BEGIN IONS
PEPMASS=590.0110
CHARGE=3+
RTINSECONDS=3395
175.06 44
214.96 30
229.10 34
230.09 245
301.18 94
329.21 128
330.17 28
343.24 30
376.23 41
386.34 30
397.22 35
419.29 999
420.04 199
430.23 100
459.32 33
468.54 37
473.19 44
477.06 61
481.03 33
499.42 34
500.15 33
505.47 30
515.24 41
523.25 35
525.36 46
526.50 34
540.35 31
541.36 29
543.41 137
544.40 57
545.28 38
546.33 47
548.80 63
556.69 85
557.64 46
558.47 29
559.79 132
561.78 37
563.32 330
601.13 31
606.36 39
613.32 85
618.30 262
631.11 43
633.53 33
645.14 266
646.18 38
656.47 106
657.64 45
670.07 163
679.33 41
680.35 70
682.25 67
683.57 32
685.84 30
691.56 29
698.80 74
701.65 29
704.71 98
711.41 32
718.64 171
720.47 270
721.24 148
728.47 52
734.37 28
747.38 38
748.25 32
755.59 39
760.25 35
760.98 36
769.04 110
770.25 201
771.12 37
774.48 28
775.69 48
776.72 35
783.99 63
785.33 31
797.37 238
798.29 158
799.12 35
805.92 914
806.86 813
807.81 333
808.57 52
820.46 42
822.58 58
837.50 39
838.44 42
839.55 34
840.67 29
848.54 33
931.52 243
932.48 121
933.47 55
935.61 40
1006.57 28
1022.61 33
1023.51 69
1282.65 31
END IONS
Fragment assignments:
- y1, 175.06
- y5, 837.50
- y5++, 419.29
- y7++, 556.69
- y8++, 613.32
- y9++, 670.07
- y10++, 720.47
- b1, 329.21
- b2, 430.23
- b3, 543.41
- b4, 656.47
- b6, 931.52
- b7++, 645.14
- b8++, 718.64
- b9++, 769.04
- b10++, 797.37
- b3-H2O, 525.36
- a1, 301.18
- b3 13C, 544.40
- b4 13C, 657.64
- b6 13C, 932.48
Peptide: [TMT6plex]-VTILC[Carbamidomethyl]DK[TMT6plex]FTGR, 99%
Modified residues: a TMT 6/10/11-plex tag on the N-terminus, carbamidomethylation on C5 and a TMT 6/10/11-plex tag on K7; Bond coverage: 9 of 10; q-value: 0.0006; Measured neutral mass: 1767.011 Da; Order taken from the database: C5-D6

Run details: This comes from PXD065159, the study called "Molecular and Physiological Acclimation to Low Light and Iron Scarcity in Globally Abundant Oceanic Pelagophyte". Sample organism: Pelagomonas calceolata. Proteolysis was carried out with trypsin. The measurements used LTQ Orbitrap Velos as the mass spectrometer and CID for fragmentation. MS2 resolution: low (0.5 m/z tolerance).